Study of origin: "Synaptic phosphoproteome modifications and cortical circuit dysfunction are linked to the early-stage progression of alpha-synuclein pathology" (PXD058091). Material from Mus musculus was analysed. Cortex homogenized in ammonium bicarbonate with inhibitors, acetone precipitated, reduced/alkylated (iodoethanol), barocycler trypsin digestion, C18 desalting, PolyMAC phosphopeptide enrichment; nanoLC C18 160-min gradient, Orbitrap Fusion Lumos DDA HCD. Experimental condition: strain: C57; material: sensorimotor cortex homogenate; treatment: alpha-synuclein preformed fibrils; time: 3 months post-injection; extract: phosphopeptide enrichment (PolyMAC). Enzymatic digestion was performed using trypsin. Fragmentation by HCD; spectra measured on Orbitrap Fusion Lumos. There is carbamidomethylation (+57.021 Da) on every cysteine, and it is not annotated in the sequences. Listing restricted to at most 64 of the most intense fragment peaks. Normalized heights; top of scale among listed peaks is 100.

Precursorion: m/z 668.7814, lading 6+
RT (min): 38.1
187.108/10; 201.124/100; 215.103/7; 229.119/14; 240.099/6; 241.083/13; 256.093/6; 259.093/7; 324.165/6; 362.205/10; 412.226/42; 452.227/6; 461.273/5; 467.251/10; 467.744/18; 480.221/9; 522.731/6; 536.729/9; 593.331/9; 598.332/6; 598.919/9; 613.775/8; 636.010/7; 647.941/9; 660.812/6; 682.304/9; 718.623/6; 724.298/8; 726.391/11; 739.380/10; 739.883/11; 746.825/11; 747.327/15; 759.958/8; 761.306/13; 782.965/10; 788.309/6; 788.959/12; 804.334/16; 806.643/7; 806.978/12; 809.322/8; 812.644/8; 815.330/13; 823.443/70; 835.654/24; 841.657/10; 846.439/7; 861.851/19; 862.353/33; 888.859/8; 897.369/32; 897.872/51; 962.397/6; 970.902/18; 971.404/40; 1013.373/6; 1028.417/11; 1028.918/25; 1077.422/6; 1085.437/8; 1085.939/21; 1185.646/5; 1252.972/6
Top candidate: AAEAHPQDDHVEEECFHDCSASFEEEQPGAHVAGSK - probable, 90%
Molecular formula: C166H239N49O64S2; Calculated mass: 4006.6395 Da; Explained intensity: 25%; Bonds covered: 10 of 35; Species: Mus musculus; Precursor neutral mass: 4006.645 Da; Stretches of unproven order: A1-H5, P6-H10, V11-C19, S20-A21, F23-Q27, G29-A30, A33-K36
Identified fragments:
362.205	y4
412.226	y9^2
452.227	a5
461.273	y5
467.251	y10-18^2
467.744	y10-17^2
480.221	b5
536.729	b10^2
598.332	y6
660.812	y13-18^2
726.391	y8
759.958	b19^3
812.644	b21^3
823.443	y9
841.657	b22^3
1252.972	b22-18^2